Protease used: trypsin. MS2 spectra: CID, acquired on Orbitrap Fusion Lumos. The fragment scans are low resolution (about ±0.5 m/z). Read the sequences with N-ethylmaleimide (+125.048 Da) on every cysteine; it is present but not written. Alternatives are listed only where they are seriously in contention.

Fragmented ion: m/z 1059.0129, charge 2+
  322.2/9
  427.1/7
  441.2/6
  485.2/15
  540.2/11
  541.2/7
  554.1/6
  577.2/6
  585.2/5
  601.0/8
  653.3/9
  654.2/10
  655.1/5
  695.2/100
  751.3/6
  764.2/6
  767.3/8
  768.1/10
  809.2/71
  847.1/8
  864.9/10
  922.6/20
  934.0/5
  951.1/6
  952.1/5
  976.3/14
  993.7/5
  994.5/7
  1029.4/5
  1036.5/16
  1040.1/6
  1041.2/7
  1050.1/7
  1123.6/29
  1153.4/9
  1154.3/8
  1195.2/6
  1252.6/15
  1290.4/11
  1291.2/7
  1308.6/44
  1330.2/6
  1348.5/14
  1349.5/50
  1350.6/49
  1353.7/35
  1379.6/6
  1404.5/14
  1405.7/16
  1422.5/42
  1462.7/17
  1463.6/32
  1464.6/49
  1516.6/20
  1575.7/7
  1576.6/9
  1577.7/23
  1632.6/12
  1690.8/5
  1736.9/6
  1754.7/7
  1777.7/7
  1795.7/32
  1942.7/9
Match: AAEESLYTESNLNPLYFR [99%]
Mods: none
Elemental formula: C95H141N23O32
Calculated mass: 2116.0113 Da
Intensity explained: 57%
Bonds covered: 11 of 17
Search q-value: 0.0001
Observed mass: 2116.011 Da
Order not fixed by the main ion series: A1-L6, P14-L15
Annotated peaks: y2 322.2, y3 485.2, b6 601.0, y5 695.2, b7 764.2, y6 809.2, b8-H2O 847.1, y7 922.6, b9-H2O 976.3, b9 994.5, y8 1036.5, prec-H2O 2+ 1050.1, y9 1123.6, b11 1195.2, y10 1252.6, b12-H2O 1290.4, b12-H2O isotope 1291.2, b12 1308.6, y11 1353.7, b13-H2O 1404.5, b13-NH3 1405.7, b13 1422.5, y12 1516.6, b15 1632.6, b16-H2O 1777.7, b16 1795.7, b17 1942.7